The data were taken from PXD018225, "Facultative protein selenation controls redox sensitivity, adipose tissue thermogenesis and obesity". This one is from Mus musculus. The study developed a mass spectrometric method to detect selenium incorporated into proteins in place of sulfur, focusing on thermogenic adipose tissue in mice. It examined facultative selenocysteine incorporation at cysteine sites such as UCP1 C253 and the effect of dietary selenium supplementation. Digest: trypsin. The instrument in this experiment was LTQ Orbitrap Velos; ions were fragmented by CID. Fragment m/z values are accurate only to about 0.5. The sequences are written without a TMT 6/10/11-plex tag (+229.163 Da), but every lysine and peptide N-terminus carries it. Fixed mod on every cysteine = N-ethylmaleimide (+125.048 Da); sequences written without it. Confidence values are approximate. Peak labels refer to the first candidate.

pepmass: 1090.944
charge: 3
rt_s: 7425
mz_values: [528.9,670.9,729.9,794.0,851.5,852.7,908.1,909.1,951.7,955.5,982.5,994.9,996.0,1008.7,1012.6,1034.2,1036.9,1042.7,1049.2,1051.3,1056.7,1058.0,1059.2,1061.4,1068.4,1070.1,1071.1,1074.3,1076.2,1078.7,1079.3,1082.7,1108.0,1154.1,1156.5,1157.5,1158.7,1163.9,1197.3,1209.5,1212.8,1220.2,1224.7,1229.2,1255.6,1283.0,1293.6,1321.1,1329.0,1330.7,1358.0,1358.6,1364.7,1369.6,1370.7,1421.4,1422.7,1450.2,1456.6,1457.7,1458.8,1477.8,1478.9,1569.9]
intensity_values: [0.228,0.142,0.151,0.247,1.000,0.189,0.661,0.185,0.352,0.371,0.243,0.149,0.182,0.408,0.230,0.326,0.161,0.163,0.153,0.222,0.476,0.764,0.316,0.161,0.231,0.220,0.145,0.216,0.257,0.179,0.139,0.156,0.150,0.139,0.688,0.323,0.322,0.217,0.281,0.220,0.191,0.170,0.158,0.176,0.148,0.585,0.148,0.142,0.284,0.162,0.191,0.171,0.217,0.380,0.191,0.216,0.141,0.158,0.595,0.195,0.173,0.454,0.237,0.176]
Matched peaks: 528.9: b6++, 729.9: b10++, 794.0: b12++, 851.5: b13++, 908.1: b14++, 951.7: b15++, 955.5: b5, 1008.7: b16++, 1049.2: b17-H2O++, 1056.7: b6, 1058.0: b17++, 1108.0: y21++, 1156.5: y10, 1157.5: y10 isotope, 1220.2: b19-H2O++, 1229.2: b19++, 1255.6: y11, 1293.6: b20++, 1329.0: b21++, 1358.0: b9, 1364.7: b22++, 1369.6: y12, 1370.7: y12 isotope, 1421.4: b23++, 1456.6: y13, 1457.7: y13 isotope, 1477.8: b24++, 1569.9: b12-NH3 or y14
Proposed sequence: KLAALTPGFTGADISNVCNEAALIAAR
Match confidence: very strong, 99%
Monoisotopic mass: 3269.7848 Da | Cleavages seen: 16 of 26 | Neutral mass: 3269.810 Da | Residues the ladder does not order: K1-L5, P7-F9, G11-A12, C18-N19, A25-R27